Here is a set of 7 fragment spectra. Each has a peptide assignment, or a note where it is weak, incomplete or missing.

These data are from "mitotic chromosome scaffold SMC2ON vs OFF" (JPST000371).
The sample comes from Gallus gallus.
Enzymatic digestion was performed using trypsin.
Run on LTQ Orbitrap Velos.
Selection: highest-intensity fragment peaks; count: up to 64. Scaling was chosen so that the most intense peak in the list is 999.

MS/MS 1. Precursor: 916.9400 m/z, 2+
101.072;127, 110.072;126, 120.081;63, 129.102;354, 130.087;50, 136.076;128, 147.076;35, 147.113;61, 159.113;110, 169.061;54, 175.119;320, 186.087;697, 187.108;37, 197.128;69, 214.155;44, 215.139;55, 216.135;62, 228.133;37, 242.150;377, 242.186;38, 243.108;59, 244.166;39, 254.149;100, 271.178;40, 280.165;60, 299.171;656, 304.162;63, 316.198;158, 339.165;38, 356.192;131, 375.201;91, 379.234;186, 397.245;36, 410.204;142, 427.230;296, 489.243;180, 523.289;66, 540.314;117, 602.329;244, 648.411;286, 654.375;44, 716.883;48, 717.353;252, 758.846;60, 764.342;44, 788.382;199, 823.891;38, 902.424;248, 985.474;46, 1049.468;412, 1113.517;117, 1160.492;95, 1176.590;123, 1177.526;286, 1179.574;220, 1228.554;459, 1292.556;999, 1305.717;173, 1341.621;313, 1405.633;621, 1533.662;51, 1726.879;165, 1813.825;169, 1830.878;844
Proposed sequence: ANLQIDQM[+15.9949]NADLNAER at M+1 99%
Chemical formula: C73H122N24O29S | Observed mass: 1831.865 Da (M+1 peak)
Annotation:
101.072;127 = imm. Q, 110.072;126 = n/a, 120.081;63 = n/a, 129.102;354 = n/a, 130.087;50 = n/a, 136.076;128 = n/a, 147.076;35 = n/a, 147.113;61 = n/a, 159.113;110 = n/a, 169.061;54 = b2-NH3, 175.119;320 = y1, 186.087;697 = b2, 187.108;37 = n/a, 197.128;69 = n/a, 214.155;44 = int. LQ-CO, 215.139;55 = n/a, 216.135;62 = n/a, 228.133;37 = int. NL, 242.150;377 = int. LQ, 242.186;38 = n/a, 243.108;59 = n/a, 244.166;39 = n/a, 254.149;100 = n/a, 271.178;40 = a3, 280.165;60 = n/a, 299.171;656 = b3, 304.162;63 = y2, 316.198;158 = n/a, 339.165;38 = n/a, 356.192;131 = int. NLQ, 375.201;91 = y3, 379.234;186 = n/a, 397.245;36 = n/a, 410.204;142 = b4-NH3, 427.230;296 = b4, 489.243;180 = y4, 523.289;66 = b5-NH3, 540.314;117 = b5, 602.329;244 = y5, 648.411;286 = n/a, 654.375;44 = n/a, 716.883;48 = n/a, 717.353;252 = y6, 758.846;60 = y13-NH3(2+), 764.342;44 = n/a, 788.382;199 = y7, 823.891;38 = y14(2+), 902.424;248 = n/a, 985.474;46 = y9-CH4SO, 1049.468;412 = y9, 1113.517;117 = n/a, 1160.492;95 = y10-NH3, 1176.590;123 = n/a, 1177.526;286 = y10, 1179.574;220 = n/a, 1228.554;459 = y11-CH4SO, 1292.556;999 = y11, 1305.717;173 = n/a, 1341.621;313 = n/a, 1405.633;621 = y12, 1533.662;51 = n/a, 1726.879;165 = n/a, 1813.825;169 = n/a, 1830.878;844 = n/a

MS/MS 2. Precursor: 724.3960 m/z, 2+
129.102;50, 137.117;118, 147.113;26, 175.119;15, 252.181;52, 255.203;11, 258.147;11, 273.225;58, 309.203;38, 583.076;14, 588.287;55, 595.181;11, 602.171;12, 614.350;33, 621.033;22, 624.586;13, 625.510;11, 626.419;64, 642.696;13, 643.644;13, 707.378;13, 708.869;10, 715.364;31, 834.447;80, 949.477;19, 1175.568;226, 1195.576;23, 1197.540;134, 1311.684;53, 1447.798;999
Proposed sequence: K[+8.0142]K[+8.0142]PEDPSEAPTPK[+8.0142] 85%
Chemical formula: C44[13C]18H102N10[15N]6O22 | Observed mass: 1446.777 Da
Annotation:
129.102;50 = n/a, 137.117;118 = y1-H2O, 147.113;26 = n/a, 175.119;15 = n/a, 252.181;52 = y2, 255.203;11 = n/a, 258.147;11 = n/a, 273.225;58 = b2, 309.203;38 = n/a, 583.076;14 = n/a, 588.287;55 = y11(2+), 595.181;11 = n/a, 602.171;12 = n/a, 614.350;33 = b5, 621.033;22 = n/a, 624.586;13 = n/a, 625.510;11 = n/a, 626.419;64 = n/a, 642.696;13 = n/a, 643.644;13 = n/a, 707.378;13 = n/a, 708.869;10 = n/a, 715.364;31 = n/a, 834.447;80 = y8, 949.477;19 = y9, 1175.568;226 = y11, 1195.576;23 = n/a, 1197.540;134 = n/a, 1311.684;53 = y12, 1447.798;999 = p

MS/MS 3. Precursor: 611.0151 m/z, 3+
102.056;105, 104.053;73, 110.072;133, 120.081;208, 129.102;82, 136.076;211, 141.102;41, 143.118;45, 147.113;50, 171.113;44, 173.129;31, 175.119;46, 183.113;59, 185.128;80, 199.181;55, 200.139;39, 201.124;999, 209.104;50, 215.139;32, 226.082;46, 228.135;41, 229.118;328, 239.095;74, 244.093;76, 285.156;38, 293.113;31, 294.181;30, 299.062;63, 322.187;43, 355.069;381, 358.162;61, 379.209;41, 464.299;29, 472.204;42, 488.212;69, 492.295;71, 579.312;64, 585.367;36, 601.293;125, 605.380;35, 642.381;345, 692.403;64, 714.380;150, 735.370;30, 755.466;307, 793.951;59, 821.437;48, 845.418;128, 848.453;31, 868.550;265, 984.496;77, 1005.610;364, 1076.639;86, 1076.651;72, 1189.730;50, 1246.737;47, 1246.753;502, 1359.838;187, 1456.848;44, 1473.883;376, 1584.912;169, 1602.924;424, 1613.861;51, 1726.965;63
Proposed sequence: DLENLGLAHLIGSSLLR[+10.0083] 99%
Chemical formula: C74[13C]6H137N19[15N]4O25 | Observed mass: 1830.023 Da
Annotation:
102.056;105 = imm. E, 104.053;73 = n/a, 110.072;133 = imm. H, 120.081;208 = n/a, 129.102;82 = n/a, 136.076;211 = n/a, 141.102;41 = n/a, 143.118;45 = int. LG-CO, 147.113;50 = n/a, 171.113;44 = int. LG, 173.129;31 = n/a, 175.119;46 = n/a, 183.113;59 = n/a, 185.128;80 = y1, 199.181;55 = n/a, 200.139;39 = int. NL-CO, 201.124;999 = a2, 209.104;50 = int. AH, 215.139;32 = n/a, 226.082;46 = int. EN-H2O, 228.135;41 = int. NL, 229.118;328 = b2, 239.095;74 = n/a, 244.093;76 = int. EN, 285.156;38 = int. NLG, 293.113;31 = n/a, 294.181;30 = n/a, 299.062;63 = n/a, 322.187;43 = int. LAH, 355.069;381 = n/a, 358.162;61 = b3, 379.209;41 = int. GLAH, 464.299;29 = n/a, 472.204;42 = b4, 488.212;69 = n/a, 492.295;71 = n/a, 579.312;64 = n/a, 585.367;36 = n/a, 601.293;125 = n/a, 605.380;35 = n/a, 642.381;345 = y6, 692.403;64 = n/a, 714.380;150 = n/a, 735.370;30 = n/a, 755.466;307 = y7, 793.951;59 = n/a, 821.437;48 = n/a, 845.418;128 = n/a, 848.453;31 = n/a, 868.550;265 = y8, 984.496;77 = n/a, 1005.610;364 = y9, 1076.639;86 = n/a, 1076.651;72 = y10, 1189.730;50 = y11, 1246.737;47 = n/a, 1246.753;502 = y12, 1359.838;187 = y13, 1456.848;44 = y14-NH3, 1473.883;376 = y14, 1584.912;169 = y15-H2O, 1602.924;424 = y15, 1613.861;51 = n/a, 1726.965;63 = n/a

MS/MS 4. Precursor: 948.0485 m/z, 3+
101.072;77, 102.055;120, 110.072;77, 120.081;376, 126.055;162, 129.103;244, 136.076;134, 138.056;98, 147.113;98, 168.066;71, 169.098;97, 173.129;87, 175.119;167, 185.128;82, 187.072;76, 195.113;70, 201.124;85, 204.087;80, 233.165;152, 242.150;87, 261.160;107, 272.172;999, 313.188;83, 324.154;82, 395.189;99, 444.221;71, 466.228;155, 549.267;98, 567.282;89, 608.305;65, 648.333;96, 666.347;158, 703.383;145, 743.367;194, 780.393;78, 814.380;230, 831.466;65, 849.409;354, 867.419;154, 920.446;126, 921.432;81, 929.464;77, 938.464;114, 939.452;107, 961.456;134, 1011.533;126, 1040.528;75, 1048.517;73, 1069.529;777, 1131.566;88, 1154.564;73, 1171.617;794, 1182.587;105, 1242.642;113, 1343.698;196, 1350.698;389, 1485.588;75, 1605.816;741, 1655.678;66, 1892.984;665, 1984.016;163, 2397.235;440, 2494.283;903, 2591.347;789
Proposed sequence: ENEEEEDEADFGEEDLFNQQGDPR at M+1 60%
Observed mass: 2841.124 Da (M+1 peak)
Annotation:
101.072;77 = imm. Q, 102.055;120 = a1, 110.072;77 = n/a, 120.081;376 = imm. F, 126.055;162 = n/a, 129.103;244 = n/a, 136.076;134 = n/a, 138.056;98 = n/a, 147.113;98 = n/a, 168.066;71 = n/a, 169.098;97 = n/a, 173.129;87 = n/a, 175.119;167 = y1, 185.128;82 = n/a, 187.072;76 = n/a, 195.113;70 = n/a, 201.124;85 = n/a, 204.087;80 = n/a, 233.165;152 = n/a, 242.150;87 = n/a, 261.160;107 = n/a, 272.172;999 = y2, 313.188;83 = n/a, 324.154;82 = n/a, 395.189;99 = n/a, 444.221;71 = y4, 466.228;155 = n/a, 549.267;98 = n/a, 567.282;89 = n/a, 608.305;65 = n/a, 648.333;96 = n/a, 666.347;158 = n/a, 703.383;145 = n/a, 743.367;194 = n/a, 780.393;78 = n/a, 814.380;230 = y7, 831.466;65 = n/a, 849.409;354 = n/a, 867.419;154 = n/a, 920.446;126 = n/a, 921.432;81 = n/a, 929.464;77 = n/a, 938.464;114 = n/a, 939.452;107 = n/a, 961.456;134 = y8, 1011.533;126 = n/a, 1040.528;75 = n/a, 1048.517;73 = n/a, 1069.529;777 = n/a, 1131.566;88 = n/a, 1154.564;73 = n/a, 1171.617;794 = n/a, 1182.587;105 = n/a, 1242.642;113 = n/a, 1343.698;196 = n/a, 1350.698;389 = n/a, 1485.588;75 = n/a, 1605.816;741 = n/a, 1655.678;66 = n/a, 1892.984;665 = n/a, 1984.016;163 = n/a, 2397.235;440 = n/a, 2494.283;903 = n/a, 2591.347;789 = n/a

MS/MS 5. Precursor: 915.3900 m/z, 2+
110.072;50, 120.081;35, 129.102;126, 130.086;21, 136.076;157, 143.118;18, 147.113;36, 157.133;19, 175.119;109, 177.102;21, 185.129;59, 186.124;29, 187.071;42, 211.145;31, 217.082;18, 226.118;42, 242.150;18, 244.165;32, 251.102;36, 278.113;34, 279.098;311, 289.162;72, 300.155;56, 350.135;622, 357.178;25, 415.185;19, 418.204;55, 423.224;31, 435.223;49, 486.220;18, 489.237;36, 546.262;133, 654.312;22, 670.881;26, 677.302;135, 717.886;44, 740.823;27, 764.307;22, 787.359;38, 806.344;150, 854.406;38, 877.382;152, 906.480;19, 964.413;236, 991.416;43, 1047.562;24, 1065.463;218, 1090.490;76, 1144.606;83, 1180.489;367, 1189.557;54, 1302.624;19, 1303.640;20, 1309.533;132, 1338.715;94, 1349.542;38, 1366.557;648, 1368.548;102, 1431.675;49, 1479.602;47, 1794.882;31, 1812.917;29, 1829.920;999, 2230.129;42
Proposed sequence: YDALGEDTSAEMGAENR at M+1 99%
Chemical formula: C73H113N21O32S | Observed mass: 1828.765 Da (M+1 peak)
Annotation:
110.072;50 = n/a, 120.081;35 = n/a, 129.102;126 = n/a, 130.086;21 = n/a, 136.076;157 = imm. Y, 143.118;18 = n/a, 147.113;36 = n/a, 157.133;19 = int. AL-CO, 175.119;109 = y1, 177.102;21 = n/a, 185.129;59 = int. AL, 186.124;29 = n/a, 187.071;42 = int. DA, 211.145;31 = n/a, 217.082;18 = int. DT, 226.118;42 = n/a, 242.150;18 = int. ALG, 244.165;32 = n/a, 251.102;36 = a2, 278.113;34 = n/a, 279.098;311 = b2, 289.162;72 = y2, 300.155;56 = int. DAL, 350.135;622 = b3, 357.178;25 = int. DALG, 415.185;19 = int. LGED, 418.204;55 = y3, 423.224;31 = n/a, 435.223;49 = n/a, 486.220;18 = n/a, 489.237;36 = y4, 546.262;133 = y5, 654.312;22 = n/a, 670.881;26 = n/a, 677.302;135 = y6, 717.886;44 = n/a, 740.823;27 = n/a, 764.307;22 = b7, 787.359;38 = n/a, 806.344;150 = y7, 854.406;38 = n/a, 877.382;152 = y8, 906.480;19 = n/a, 964.413;236 = y9, 991.416;43 = n/a, 1047.562;24 = n/a, 1065.463;218 = y10, 1090.490;76 = n/a, 1144.606;83 = n/a, 1180.489;367 = y11, 1189.557;54 = n/a, 1302.624;19 = n/a, 1303.640;20 = n/a, 1309.533;132 = y12, 1338.715;94 = n/a, 1349.542;38 = n/a, 1366.557;648 = y13, 1368.548;102 = n/a, 1431.675;49 = n/a, 1479.602;47 = n/a, 1794.882;31 = n/a, 1812.917;29 = n/a, 1829.920;999 = n/a, 2230.129;42 = n/a

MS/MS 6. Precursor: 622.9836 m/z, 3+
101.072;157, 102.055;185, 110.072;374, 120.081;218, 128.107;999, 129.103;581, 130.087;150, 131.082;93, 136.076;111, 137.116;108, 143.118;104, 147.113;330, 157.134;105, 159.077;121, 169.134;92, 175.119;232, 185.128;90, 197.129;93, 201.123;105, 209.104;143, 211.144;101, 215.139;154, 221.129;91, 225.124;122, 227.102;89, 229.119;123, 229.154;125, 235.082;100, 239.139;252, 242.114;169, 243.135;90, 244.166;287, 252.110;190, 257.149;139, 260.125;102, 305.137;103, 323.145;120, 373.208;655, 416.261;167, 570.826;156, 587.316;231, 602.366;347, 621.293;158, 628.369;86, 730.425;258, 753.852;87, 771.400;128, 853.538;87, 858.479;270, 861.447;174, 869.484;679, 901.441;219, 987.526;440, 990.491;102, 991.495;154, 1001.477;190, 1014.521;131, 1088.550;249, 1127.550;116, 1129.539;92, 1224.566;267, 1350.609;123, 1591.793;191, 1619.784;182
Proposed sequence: HANPPDQEVEEKFVPK at M+3 60%
Observed mass: 1865.929 Da (M+3 peak)
Annotation:
101.072;157 = imm. Q, 102.055;185 = imm. E, 110.072;374 = imm. H, 120.081;218 = imm. F, 128.107;999 = n/a, 129.103;581 = y1-H2O, 130.087;150 = y1-NH3, 131.082;93 = n/a, 136.076;111 = n/a, 137.116;108 = n/a, 143.118;104 = n/a, 147.113;330 = y1, 157.134;105 = n/a, 159.077;121 = n/a, 169.134;92 = n/a, 175.119;232 = n/a, 185.128;90 = n/a, 197.129;93 = n/a, 201.123;105 = n/a, 209.104;143 = b2, 211.144;101 = n/a, 215.139;154 = n/a, 221.129;91 = n/a, 225.124;122 = n/a, 227.102;89 = n/a, 229.119;123 = n/a, 229.154;125 = n/a, 235.082;100 = n/a, 239.139;252 = n/a, 242.114;169 = n/a, 243.135;90 = n/a, 244.166;287 = y2, 252.110;190 = n/a, 257.149;139 = n/a, 260.125;102 = n/a, 305.137;103 = b3-H2O, 323.145;120 = b3, 373.208;655 = n/a, 416.261;167 = n/a, 570.826;156 = n/a, 587.316;231 = n/a, 602.366;347 = n/a, 621.293;158 = n/a, 628.369;86 = n/a, 730.425;258 = y6-NH3, 753.852;87 = n/a, 771.400;128 = y13(2+), 853.538;87 = n/a, 858.479;270 = y7-H2O, 861.447;174 = n/a, 869.484;679 = n/a, 901.441;219 = n/a, 987.526;440 = n/a, 990.491;102 = n/a, 991.495;154 = n/a, 1001.477;190 = n/a, 1014.521;131 = n/a, 1088.550;249 = n/a, 1127.550;116 = n/a, 1129.539;92 = n/a, 1224.566;267 = n/a, 1350.609;123 = n/a, 1591.793;191 = n/a, 1619.784;182 = n/a

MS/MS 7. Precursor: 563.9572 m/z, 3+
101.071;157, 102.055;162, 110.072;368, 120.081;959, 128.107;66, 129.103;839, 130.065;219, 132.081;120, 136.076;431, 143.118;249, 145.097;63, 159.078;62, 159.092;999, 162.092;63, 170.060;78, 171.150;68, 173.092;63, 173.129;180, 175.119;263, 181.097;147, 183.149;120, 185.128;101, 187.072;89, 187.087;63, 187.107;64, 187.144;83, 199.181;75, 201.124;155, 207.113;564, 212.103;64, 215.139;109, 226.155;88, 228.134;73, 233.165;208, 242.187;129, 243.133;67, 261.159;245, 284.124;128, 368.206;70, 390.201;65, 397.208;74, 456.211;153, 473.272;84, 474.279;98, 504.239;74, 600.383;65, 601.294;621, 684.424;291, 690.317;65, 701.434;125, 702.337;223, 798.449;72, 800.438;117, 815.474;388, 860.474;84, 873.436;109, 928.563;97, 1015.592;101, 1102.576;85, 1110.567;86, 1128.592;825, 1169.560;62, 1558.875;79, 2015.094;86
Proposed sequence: LFLESPGEITPNENK at M+2 85%
Chemical formula: C75H118N18O26 | Observed mass: 1688.850 Da (M+2 peak)
Annotation:
101.071;157 = n/a, 102.055;162 = imm. E, 110.072;368 = n/a, 120.081;959 = imm. F, 128.107;66 = n/a, 129.103;839 = y1-H2O, 130.065;219 = n/a, 132.081;120 = n/a, 136.076;431 = n/a, 143.118;249 = n/a, 145.097;63 = n/a, 159.078;62 = n/a, 159.092;999 = n/a, 162.092;63 = n/a, 170.060;78 = n/a, 171.150;68 = n/a, 173.092;63 = n/a, 173.129;180 = n/a, 175.119;263 = n/a, 181.097;147 = n/a, 183.149;120 = n/a, 185.128;101 = n/a, 187.072;89 = n/a, 187.087;63 = y3-NH3(2+), 187.107;64 = n/a, 187.144;83 = n/a, 199.181;75 = n/a, 201.124;155 = n/a, 207.113;564 = n/a, 212.103;64 = n/a, 215.139;109 = n/a, 226.155;88 = n/a, 228.134;73 = n/a, 233.165;208 = a2, 242.187;129 = n/a, 243.133;67 = n/a, 261.159;245 = b2, 284.124;128 = int. PGE, 368.206;70 = n/a, 390.201;65 = y3, 397.208;74 = int. PGEI, 456.211;153 = n/a, 473.272;84 = n/a, 474.279;98 = n/a, 504.239;74 = y4, 600.383;65 = n/a, 601.294;621 = y5, 684.424;291 = n/a, 690.317;65 = n/a, 701.434;125 = n/a, 702.337;223 = y6, 798.449;72 = n/a, 800.438;117 = n/a, 815.474;388 = n/a, 860.474;84 = n/a, 873.436;109 = b8, 928.563;97 = n/a, 1015.592;101 = n/a, 1102.576;85 = n/a, 1110.567;86 = n/a, 1128.592;825 = n/a, 1169.560;62 = n/a, 1558.875;79 = n/a, 2015.094;86 = n/a